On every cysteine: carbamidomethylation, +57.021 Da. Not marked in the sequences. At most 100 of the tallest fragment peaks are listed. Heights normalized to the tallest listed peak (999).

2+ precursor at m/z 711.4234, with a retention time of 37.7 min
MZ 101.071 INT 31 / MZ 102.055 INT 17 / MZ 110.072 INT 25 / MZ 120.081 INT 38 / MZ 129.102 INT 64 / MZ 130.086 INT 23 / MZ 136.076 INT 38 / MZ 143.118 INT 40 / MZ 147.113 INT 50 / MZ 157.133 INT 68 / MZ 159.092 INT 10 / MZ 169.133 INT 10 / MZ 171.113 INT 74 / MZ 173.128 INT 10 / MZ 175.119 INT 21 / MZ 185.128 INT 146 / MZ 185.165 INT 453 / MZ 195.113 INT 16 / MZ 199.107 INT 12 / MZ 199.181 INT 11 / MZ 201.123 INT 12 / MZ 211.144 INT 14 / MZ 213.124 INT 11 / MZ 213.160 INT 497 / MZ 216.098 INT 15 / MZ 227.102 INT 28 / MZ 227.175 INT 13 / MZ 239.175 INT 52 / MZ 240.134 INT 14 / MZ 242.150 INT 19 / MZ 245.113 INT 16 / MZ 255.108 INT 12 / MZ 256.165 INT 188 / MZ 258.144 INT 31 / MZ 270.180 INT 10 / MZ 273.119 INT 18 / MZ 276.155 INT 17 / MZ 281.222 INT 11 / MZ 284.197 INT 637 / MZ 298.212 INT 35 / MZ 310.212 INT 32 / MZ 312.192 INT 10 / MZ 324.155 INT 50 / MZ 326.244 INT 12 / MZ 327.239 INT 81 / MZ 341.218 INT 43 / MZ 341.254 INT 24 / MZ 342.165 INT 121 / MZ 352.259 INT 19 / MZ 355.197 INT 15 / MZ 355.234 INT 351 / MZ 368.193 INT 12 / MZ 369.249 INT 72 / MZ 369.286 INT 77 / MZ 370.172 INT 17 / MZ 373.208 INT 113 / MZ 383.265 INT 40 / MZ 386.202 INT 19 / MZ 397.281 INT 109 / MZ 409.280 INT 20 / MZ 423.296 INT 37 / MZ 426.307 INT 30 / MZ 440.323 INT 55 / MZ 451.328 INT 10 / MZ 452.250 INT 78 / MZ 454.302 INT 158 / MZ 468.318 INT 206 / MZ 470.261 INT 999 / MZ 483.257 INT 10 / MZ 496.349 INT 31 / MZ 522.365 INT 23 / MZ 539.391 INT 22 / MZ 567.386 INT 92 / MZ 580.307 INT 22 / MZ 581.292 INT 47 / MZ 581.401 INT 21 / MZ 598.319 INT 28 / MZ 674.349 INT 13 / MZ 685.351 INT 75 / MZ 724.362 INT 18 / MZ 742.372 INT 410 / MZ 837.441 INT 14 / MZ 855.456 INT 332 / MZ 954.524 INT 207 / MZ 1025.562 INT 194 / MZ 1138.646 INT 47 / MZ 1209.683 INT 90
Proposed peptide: IVALAVIGSQPPEK 99%
PTMs: none
Molecular formula: C65H112N16O19
Error: +2.3 ppm
Backbone bonds with an ion: 12 of 13
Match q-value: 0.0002
Order taken from the database: I1-V2
Labelled peaks: 470.261 = y4+, 284.197 = b3+, 213.160 = b2+, 185.165 = a2+, 742.372 = y7+, 355.234 = internal VALA, 855.456 = y8+, 954.524 = y9+, 468.318 = b5+, 1025.562 = y10+, 256.165 = internal ALA, 185.128 = internal AL, 373.208 = y3+, 397.281 = b4+, 567.386 = b6+, 1209.683 = y12+, 452.250 = y4-H2O+, 369.286 = a4+, 685.351 = y6+, 171.113 = internal VA, 157.133 = internal AL-CO, 129.102 = y1-H2O+, 440.323 = a5+, 147.113 = y1+, 324.155 = internal PPE, 1138.646 = y11+, 581.292 = y5-NH3+, 341.218 = internal AVIG, 143.118 = internal VA-CO, 101.071 = imm. Q, 258.144 = y2-H2O+, 598.319 = y5+, 227.102 = internal PE, 130.086 = y1-NH3+, 539.391 = a6+, 580.307 = y5-H2O+, 386.202 = internal IGSQ, 273.119 = internal GSQ, 724.362 = y7-H2O+, 276.155 = y2+, 370.172 = internal GSQP, 102.055 = imm. E, 195.113 = internal PP, 216.098 = internal SQ, 355.197 = y3-H2O+, 837.441 = y8-H2O+, 199.107 = internal PE-CO, 255.108 = internal GSQ-H2O, 270.180 = internal VIG

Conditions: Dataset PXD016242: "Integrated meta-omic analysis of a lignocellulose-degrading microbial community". The sample: organism: SEM1b microbial consortium (Ruminiclostridium thermocellum, Coprothermobacter proteolyticus, Methanothermobacter thermautotrophicus and others); material: cells from culture; medium: spruce cellulose medium; time: 23 h. Proteins were proteolysed with trypsin. MS instrument: Q Exactive | fragmentation: HCD.